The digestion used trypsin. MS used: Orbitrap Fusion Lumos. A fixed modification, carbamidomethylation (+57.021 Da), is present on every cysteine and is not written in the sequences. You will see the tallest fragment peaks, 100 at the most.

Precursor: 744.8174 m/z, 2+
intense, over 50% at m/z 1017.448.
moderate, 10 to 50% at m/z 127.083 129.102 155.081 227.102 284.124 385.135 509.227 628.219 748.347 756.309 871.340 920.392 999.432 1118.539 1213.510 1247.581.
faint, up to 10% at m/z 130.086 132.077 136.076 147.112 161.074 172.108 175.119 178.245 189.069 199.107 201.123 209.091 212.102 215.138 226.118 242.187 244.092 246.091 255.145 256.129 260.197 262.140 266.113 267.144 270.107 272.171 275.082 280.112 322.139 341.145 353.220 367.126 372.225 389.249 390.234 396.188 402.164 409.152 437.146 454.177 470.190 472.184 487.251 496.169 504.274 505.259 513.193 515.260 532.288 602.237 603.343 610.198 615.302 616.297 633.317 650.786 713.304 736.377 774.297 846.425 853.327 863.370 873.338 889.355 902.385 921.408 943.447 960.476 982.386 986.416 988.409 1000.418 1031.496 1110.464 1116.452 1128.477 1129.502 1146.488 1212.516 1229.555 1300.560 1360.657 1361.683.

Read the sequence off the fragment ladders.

Precursor: m/z 744.8174; charge: 2+; neutral mass: 1487.620 Da.

y ladder, read from the C-terminal end, beginning with water plus a proton (19.018):
y1 147.112: +128.094 = K
y2 262.140: +115.028 = D
y3 390.234: +128.094 = K
y4 505.259: +115.025 = D
y5 633.317: +128.058 = Q
y6 748.347: +115.030 = D
y7 863.370: +115.023 = D
y8 920.392: +57.022 = G
y9 1017.448: +97.056 = P
y10 1146.488: +129.040 = E
y12 1300.560: +154.072 = perhaps G + P (order unknown)
End of the y ladder to MH+: 188.07 = perhaps G + M, or S + T (order unknown)

b series, read from the N-terminus, starting from a proton (1.007):
b2 189.069: +188.062 = perhaps G + M, or S + T (order unknown)
b3 246.091: +57.022 = G
b5 472.184: +226.093 = perhaps E + P (order unknown)

Given the precursor mass, the b ion at 246.091 and the y ion at 1146.488 break bonds that are 97.06 apart: P

Together the steps give [188.062]GPEPGDDQDKDK, with each open stretch written as its mass.

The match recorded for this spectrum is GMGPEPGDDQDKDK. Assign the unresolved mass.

188.062: GM, 188.062 by calculation
The peptide's calculated mass is 1487.620 Da.

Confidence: almost certain
Annotation: 147.112 y(1) | 262.140 y(2) | 390.234 y(3) | 505.259 y(4) | 633.317 y(5) | 748.347 y(6) | 863.370 y(7) | 920.392 y(8) | 1017.448 y(9) | 509.227 y(9)(2+) | 1146.488 y(10) | 1300.560 y(12) | 650.786 y(12)(2+) | 189.069 b(2) | 246.091 b(3) | 472.184 b(5) | 129.102 y(1)-18 | 130.086 y(1)-17 | 372.225 y(3)-18 | 487.251 y(4)-18 | 615.302 y(5)-18 | 616.297 y(5)-17 | 902.385 y(8)-18 | 999.432 y(9)-18 | 1000.418 y(9)-17 | 1128.477 y(10)-18 | 454.177 b(5)-18 | 161.074 a(2) | 266.113 GPE-18 internal | 270.107 PGD internal | 284.124 GPE internal | 385.135 PGDD internal | 513.193 PGDDQ internal | 628.219 PGDDQD internal